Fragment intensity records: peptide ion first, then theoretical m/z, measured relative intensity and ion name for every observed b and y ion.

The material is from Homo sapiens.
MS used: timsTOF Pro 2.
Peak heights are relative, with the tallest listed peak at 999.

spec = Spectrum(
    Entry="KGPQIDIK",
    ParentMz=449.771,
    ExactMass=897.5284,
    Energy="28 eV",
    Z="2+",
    peaks=[
    (260.197,629,"y_2"),
    (375.224,422,"y_3"),
    (411.235,646,"b_4"),
    (524.319,577,"b_5"),
    (639.346,999,"b_6"),
    (713.419,362,"y_6"),
    (752.430,525,"b_7"),
    (770.441,861,"y_7")
]
)

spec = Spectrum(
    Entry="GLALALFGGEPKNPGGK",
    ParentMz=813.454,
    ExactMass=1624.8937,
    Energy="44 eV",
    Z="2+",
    peaks=[
    (242.150,662,"b_3"),
    (358.208,360,"y_4"),
    (426.271,438,"b_5"),
    (472.251,573,"y_5"),
    (539.355,414,"b_6"),
    (600.346,301,"y_6"),
    (686.424,402,"b_7"),
    (697.399,999,"y_7"),
    (743.445,828,"b_8"),
    (826.442,290,"y_8"),
    (883.463,254,"y_9"),
    (929.509,349,"b_10"),
    (940.485,355,"y_10"),
    (1026.562,301,"b_11"),
    (1087.553,443,"y_11"),
    (1268.700,242,"b_13"),
    (1271.674,331,"y_13")
]
)

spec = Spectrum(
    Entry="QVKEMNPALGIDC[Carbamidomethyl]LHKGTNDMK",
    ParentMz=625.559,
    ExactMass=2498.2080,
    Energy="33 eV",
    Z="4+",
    peaks=[
    (228.134,526,"b_2"),
    (278.153,353,"y_2"),
    (393.180,257,"y_3"),
    (414.208,401,"b_7++"),
    (449.726,610,"b_8++"),
    (507.223,449,"y_4"),
    (522.269,508,"y_9++"),
    (602.284,437,"y_10++"),
    (616.312,317,"b_5"),
    (659.798,557,"y_11++"),
    (665.292,395,"y_6"),
    (716.340,766,"y_12++"),
    (730.355,371,"b_6"),
    (744.850,724,"y_13++"),
    (793.387,269,"y_7"),
    (801.392,879,"y_14++"),
    (836.911,999,"y_15++"),
    (885.437,263,"y_16++"),
    (898.445,395,"b_8"),
    (930.446,383,"y_8"),
    (1011.529,221,"b_9"),
    (1043.530,305,"y_9"),
    (1203.561,54,"y_10"),
    (1318.588,209,"y_11")
]
)

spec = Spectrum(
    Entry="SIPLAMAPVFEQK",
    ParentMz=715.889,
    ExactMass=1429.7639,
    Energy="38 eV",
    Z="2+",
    peaks=[
    (275.171,587,"y_2"),
    (411.260,458,"b_4"),
    (551.282,541,"y_4"),
    (747.404,801,"y_6"),
    (818.441,534,"y_7"),
    (949.481,252,"y_8"),
    (1020.518,984,"y_9"),
    (1133.602,999,"y_10"),
    (1230.655,435,"y_11")
]
)

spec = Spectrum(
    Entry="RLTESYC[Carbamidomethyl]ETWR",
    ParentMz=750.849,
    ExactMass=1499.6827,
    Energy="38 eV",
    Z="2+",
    peaks=[
    (361.198,999,"y_2"),
    (462.246,988,"y_3"),
    (750.378,505,"b_6"),
    (751.319,842,"y_5"),
    (1001.415,449,"y_7"),
    (1039.451,415,"b_8"),
    (1326.578,763,"b_10"),
    (1344.589,247,"y_10")
]
)

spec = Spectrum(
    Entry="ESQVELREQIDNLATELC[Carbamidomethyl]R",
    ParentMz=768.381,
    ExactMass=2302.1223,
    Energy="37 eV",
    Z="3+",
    peaks=[
    (335.150,463,"y_2"),
    (375.184,554,"y_6++"),
    (444.209,926,"b_4"),
    (448.234,754,"y_3"),
    (550.273,618,"b_9++"),
    (577.276,790,"y_4"),
    (606.815,999,"b_10++"),
    (666.832,926,"y_11++"),
    (678.324,454,"y_5"),
    (749.361,972,"y_6"),
    (809.404,881,"y_13++"),
    (842.437,345,"b_7"),
    (862.445,463,"y_7"),
    (865.946,590,"y_14++"),
    (930.468,481,"y_15++"),
    (971.479,309,"b_8"),
    (976.488,645,"y_8"),
    (980.002,981,"y_16++"),
    (1044.031,590,"y_17++"),
    (1091.515,908,"y_9"),
    (1099.538,826,"b_9"),
    (1204.599,281,"y_10")
]
)

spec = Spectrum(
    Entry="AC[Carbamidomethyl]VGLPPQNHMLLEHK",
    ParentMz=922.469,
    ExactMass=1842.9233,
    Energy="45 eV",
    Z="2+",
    peaks=[
    (284.172,810,"y_2"),
    (331.143,585,"b_3"),
    (388.165,747,"b_4"),
    (501.249,684,"b_5"),
    (526.298,630,"y_4"),
    (598.302,999,"b_6"),
    (1246.636,351,"y_10"),
    (1318.640,675,"b_12"),
    (1343.689,90,"y_11")
]
)

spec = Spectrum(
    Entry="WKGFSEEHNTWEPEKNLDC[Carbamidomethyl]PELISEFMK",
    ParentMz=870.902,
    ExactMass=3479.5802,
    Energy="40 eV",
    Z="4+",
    peaks=[
    (547.284,590,"y_9++"),
    (554.264,298,"y_4"),
    (608.773,560,"b_10++"),
    (627.299,999,"y_10++"),
    (641.296,45,"y_5"),
    (684.812,313,"y_11++"),
    (701.812,379,"b_11++"),
    (754.380,363,"y_6"),
    (766.334,383,"b_12++"),
    (862.423,686,"y_14++"),
    (975.471,328,"y_16++"),
    (1001.448,262,"b_8"),
    (1039.992,303,"y_17++"),
    (1093.560,101,"y_9"),
    (1114.506,454,"b_18++"),
    (1240.577,252,"y_20++"),
    (1253.590,368,"y_10"),
    (1481.665,242,"y_24++")
]
)

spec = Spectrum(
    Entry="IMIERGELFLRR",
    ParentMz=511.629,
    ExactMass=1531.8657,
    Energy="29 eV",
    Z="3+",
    peaks=[
    (245.132,999,"b_2"),
    (322.183,673,"b_5++"),
    (588.336,793,"y_9++"),
    (643.360,684,"b_5"),
    (644.878,890,"y_10++"),
    (679.884,815,"b_11++"),
    (700.381,597,"b_6"),
    (704.457,282,"y_5"),
    (710.398,543,"y_11++"),
    (829.424,510,"b_7"),
    (1089.576,890,"b_9")
]
)